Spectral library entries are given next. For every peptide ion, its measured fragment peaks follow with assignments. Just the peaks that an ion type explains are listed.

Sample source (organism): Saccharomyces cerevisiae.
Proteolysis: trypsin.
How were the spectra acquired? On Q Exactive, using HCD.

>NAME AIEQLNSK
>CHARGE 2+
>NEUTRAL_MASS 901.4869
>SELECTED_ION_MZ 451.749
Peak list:
    84.045 / 611 [imm(E-H2O)]
    84.081 / 2211 [imm(K-NH3)]
    86.097 / 10000 [imm(L/I)]
    101.071 / 410 [imm(Q)]
    102.055 / 568 [imm(E)]
    129.102 / 2261 [y1-H2O]
    130.086 / 1025 [y1-NH3]
    147.112 / 1843 [y1]
    157.133 / 9116 [a2]
    185.128 / 1887 [b2]
    215.138 / 392 [int(IE-CO)]
    228.134 / 216 [int(LN)]
    234.144 / 998 [y2]
    240.097 / 879 [int(EQ-H2O)]
    243.133 / 213 [int(IE)]
    258.107 / 498 [int(EQ)]
    331.160 / 417 [y3-NH3]
    348.187 / 1099 [y3]
    353.182 / 292 [int(IEQ-H2O)]
    371.191 / 251 [int(IEQ)]
    461.270 / 867 [y4]
    572.304 / 557 [y5-NH3]
    589.328 / 563 [y5]
    700.361 / 693 [y6-H2O]
    718.372 / 1891 [y6]
Certainty: firm, 99%